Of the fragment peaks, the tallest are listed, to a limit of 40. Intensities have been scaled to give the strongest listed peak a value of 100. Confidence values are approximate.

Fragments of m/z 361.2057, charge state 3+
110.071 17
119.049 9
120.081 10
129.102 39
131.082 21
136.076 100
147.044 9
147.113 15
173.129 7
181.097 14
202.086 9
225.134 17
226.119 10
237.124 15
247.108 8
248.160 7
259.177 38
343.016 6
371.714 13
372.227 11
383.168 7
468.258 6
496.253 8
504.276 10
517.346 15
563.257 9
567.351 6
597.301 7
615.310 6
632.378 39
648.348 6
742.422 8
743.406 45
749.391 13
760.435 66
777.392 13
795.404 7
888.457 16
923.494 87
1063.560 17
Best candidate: GSTHILTPQK - 90%
Chemical formula: C47H80N14O15
Theoretical neutral mass: 1080.5928 Da
Share of listed intensity explained: 15%
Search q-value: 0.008
Taxon: Homo sapiens
Measured neutral mass: 1080.595 Da
Residues the ladder does not order: G1-H4, L6-T7, P8-Q9
Fragment matches: 147.113: y1 +K; 372.227: y3 +PQ; 383.168: b4; 496.253: b5 +I; 468.258: b9 2+; 129.102: y1-H2O; 504.276: y9-NH3 2+; 110.071: imm H
Looks chimeric with: GTYQDRLTK/3 at m/z 361.19, with 248.160: y2; 517.346: y4; 632.378: y5; 760.435: y6; 923.494: y7

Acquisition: Source organism: Homo sapiens. Sample details: material: primary tumor tissue (colon); clinical group: colorectal adenocarcinoma; extract: HLA class I peptides (W6/32 immunoprecipitation). Proteolytic digestion was not part of the sample preparation. Measurements were performed with Orbitrap Ascend as the instrument.